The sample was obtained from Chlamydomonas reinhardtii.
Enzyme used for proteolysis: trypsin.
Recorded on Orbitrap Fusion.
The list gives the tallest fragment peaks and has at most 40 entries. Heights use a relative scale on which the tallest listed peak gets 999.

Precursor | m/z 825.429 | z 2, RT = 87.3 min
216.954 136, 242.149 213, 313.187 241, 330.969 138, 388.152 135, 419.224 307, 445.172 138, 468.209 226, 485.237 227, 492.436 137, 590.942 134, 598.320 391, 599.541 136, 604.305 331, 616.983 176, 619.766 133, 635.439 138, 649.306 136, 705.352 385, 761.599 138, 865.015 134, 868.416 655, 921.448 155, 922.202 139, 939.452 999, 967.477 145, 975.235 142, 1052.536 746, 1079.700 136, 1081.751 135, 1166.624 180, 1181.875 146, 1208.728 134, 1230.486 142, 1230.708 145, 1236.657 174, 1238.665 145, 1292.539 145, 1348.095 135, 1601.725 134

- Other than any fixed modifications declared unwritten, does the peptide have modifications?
  No.

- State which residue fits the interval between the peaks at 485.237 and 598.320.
  The observed gap, 113.083, agrees with the residue mass of leucine or isoleucine (L/I), 113.084.

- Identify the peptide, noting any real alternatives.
  GDIQALIAYTGQSGQK
Estimated confidence: confident

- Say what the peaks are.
  939.452 (y9) | 1052.536 (y10) | 868.416 (y8) | 598.320 (b6) | 705.352 (y7) | 604.305 (y6) | 419.224 (y4) | 313.187 (int IQA) | 485.237 (b5) | 468.209 (b5-NH3) | 242.149 (int IQ) | 1236.657 (y12) | 921.448 (y9-H2O)

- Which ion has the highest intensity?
  The ion at m/z 939.452 is y9, corresponding to the last 9 residues (AYTGQSGQK), charge 1+.

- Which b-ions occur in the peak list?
  b5 and b6.

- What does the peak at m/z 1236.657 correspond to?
  At m/z 1236.657 the ion is y12, which denotes the last 12 residues (ALIAYTGQSGQK), charge 1+.

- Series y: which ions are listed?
  y4, y6, y7, y8, y9, y10 and y12.